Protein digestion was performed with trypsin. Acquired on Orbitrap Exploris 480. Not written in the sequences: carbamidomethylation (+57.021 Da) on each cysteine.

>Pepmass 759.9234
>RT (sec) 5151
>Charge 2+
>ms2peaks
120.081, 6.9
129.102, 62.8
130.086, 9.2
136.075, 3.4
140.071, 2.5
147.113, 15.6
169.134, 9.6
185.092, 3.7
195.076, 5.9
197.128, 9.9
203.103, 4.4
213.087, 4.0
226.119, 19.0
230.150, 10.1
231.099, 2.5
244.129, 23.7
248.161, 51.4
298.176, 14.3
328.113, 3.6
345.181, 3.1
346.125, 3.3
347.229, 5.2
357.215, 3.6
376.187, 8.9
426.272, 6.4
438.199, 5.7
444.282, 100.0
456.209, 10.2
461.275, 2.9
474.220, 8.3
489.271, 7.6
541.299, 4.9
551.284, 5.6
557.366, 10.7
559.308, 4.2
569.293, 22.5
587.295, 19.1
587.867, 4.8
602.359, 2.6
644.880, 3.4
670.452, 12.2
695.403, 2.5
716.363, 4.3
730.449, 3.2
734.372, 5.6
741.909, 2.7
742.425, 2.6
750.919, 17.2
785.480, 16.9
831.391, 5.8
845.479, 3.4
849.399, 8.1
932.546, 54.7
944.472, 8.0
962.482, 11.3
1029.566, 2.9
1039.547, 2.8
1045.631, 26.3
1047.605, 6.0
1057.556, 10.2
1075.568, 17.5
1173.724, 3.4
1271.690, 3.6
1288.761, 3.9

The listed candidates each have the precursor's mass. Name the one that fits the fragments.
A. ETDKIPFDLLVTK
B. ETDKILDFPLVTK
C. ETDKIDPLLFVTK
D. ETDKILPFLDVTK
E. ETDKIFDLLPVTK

Answer: E

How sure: almost certain
Ions assigned:
120.081 imm(F)
129.102 y1-H2O
130.086 y1-NH3
147.113 y1
169.134 int(PV-CO)
197.128 int(PV)
203.103 a2
213.087 b2-H2O
230.150 y2-H2O
231.099 b2
244.129 int(DK)
248.161 y2
298.176 int(PVT)
328.113 b3-H2O
346.125 b3
347.229 y3
357.215 int(DKI)
376.187 int(IFD)
426.272 y4-H2O
444.282 y4
456.209 b4-H2O
474.220 b4
489.271 int(IFDL)
557.366 y5
569.293 b5-H2O
644.880 y11^2
670.452 y6
695.403 y12^2
716.363 b6-H2O
734.372 b6
750.919 precursor-H2O^2
785.480 y7
831.391 b7-H2O
849.399 b7
932.546 y8
944.472 b8-H2O
962.482 b8
1045.631 y9
1057.556 b9-H2O
1075.568 b9
1173.724 y10
1271.690 b11
1288.761 y11